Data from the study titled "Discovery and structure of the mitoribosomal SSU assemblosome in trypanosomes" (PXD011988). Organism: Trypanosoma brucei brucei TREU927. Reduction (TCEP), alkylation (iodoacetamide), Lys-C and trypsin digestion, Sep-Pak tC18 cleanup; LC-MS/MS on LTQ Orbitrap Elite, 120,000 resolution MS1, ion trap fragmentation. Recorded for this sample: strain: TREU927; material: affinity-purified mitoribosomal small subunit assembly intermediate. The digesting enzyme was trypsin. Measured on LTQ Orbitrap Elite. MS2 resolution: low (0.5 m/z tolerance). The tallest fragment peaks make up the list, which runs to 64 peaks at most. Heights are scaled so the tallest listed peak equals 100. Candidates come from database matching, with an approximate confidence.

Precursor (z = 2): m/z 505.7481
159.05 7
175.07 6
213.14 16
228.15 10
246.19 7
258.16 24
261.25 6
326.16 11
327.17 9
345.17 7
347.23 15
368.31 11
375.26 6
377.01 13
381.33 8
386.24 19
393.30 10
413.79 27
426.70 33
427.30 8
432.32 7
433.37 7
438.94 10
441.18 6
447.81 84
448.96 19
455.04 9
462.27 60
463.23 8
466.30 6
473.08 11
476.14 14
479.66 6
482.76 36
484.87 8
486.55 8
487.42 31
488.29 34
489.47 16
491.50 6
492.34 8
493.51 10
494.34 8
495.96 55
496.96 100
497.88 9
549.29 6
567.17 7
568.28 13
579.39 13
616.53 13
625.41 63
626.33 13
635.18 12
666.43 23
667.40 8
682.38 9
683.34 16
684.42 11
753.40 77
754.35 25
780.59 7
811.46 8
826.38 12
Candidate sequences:
1. TGVQYDTAR, 99%
Chemical formula: C42H67N13O16
Monoisotopic mass: 1009.4829 Da
Cleavages seen: 7 of 8
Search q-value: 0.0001
Protein: Prokaryotic-type class I peptide chain release factors domain-containing protein (Tb10.70.7440, Q38CG3)
Position in protein: 486-494
Neutral mass: 1009.482 Da
Residues whose order the peaks leave open: T1-G2
Assigned peaks:
- 159.05: b2
- 175.07: y1
- 228.15: y2-H2O
- 246.19: y2
- 258.16: b3
- 347.23: y3
- 368.31: b4-H2O or y6-H2O²⁺
- 386.24: b4
- 426.70: y7²⁺
- 462.27: y4
- 463.23: y4 iso1
- 496.96: precursor-H2O²⁺
- 549.29: b5
- 625.41: y5
- 626.33: y5 iso1
- 753.40: y6
- 754.35: y6 iso1